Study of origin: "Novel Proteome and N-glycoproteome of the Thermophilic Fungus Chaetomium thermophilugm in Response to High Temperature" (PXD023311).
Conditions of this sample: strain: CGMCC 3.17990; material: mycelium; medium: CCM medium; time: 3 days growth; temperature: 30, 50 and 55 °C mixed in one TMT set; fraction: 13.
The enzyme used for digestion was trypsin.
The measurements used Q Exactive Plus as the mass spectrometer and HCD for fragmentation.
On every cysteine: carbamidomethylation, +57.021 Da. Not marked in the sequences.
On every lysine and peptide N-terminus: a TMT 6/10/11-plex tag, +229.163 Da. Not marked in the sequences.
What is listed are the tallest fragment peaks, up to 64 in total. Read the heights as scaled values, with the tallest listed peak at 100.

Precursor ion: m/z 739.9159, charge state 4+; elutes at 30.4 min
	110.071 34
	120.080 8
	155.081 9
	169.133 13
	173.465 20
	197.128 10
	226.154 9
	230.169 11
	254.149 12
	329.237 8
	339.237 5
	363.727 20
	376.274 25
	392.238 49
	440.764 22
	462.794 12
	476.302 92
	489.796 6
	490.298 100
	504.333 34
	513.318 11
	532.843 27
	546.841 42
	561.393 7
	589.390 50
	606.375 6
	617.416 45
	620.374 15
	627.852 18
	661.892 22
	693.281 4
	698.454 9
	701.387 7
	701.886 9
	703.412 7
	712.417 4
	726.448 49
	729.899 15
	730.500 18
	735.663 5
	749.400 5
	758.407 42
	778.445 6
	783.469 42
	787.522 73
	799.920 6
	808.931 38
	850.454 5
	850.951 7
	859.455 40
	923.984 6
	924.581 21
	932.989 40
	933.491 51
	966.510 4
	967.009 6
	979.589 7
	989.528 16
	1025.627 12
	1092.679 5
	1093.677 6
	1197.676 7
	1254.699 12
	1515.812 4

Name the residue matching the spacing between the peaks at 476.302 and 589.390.
The interval measures 113.088 and matches leucine or isoleucine (L/I), residue mass 113.084.

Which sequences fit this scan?
- VFLHGPVIFTTGGFGGDTHGLLQK | 0.99

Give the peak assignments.
110.071 [Imm-H]; 120.080 [Imm-F]; 155.081 [int GP]; 169.133 [int PV-CO]; 197.128 [int PV]; 230.169 [intact tag]; 254.149 [int GPV]; 329.237 [b1]; 363.727 [b4++]; 376.274 [y1]; 392.238 [b5++]; 440.764 [b6++]; 462.794 [y6++]; 476.302 [b2]; 490.298 [b7++]; 504.333 [y2]; 513.318 [y7++]; 546.841 [b8++]; 561.393 [a3]; 589.390 [b3]; 617.416 [y3]; 620.374 [b9++]; 627.852 [y10++]; 661.892 [b10-H2O++]; 698.454 [a4]; 701.387 [y11++]; 701.886 [y11++ isotope]; 712.417 [b11-H2O++]; 726.448 [b4]; 729.899 [y12++]; 730.500 [y4]; 735.663 [precursor-NH3++++]; 749.400 [y13-H2O++]; 758.407 [y13++]; 778.445 [b13++]; 783.469 [b5]; 787.522 [y5]; 799.920 [y14-H2O++]; 808.931 [y14++]; 850.454 [y15-H2O++]; 850.951 [y15-H2O++ isotope]; 859.455 [y15++]; 923.984 [y16-H2O++]; 924.581 [y6]; 932.989 [y16++]; 933.491 [y16++ isotope]; 966.510 [b17++]; 967.009 [b17++ isotope]; 979.589 [b7]; 989.528 [y17++]; 1025.627 [y7]; 1092.679 [b8]; 1093.677 [b8 isotope]; 1197.676 [y9]; 1254.699 [y10]; 1515.812 [y13]

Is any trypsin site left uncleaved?
No site was missed.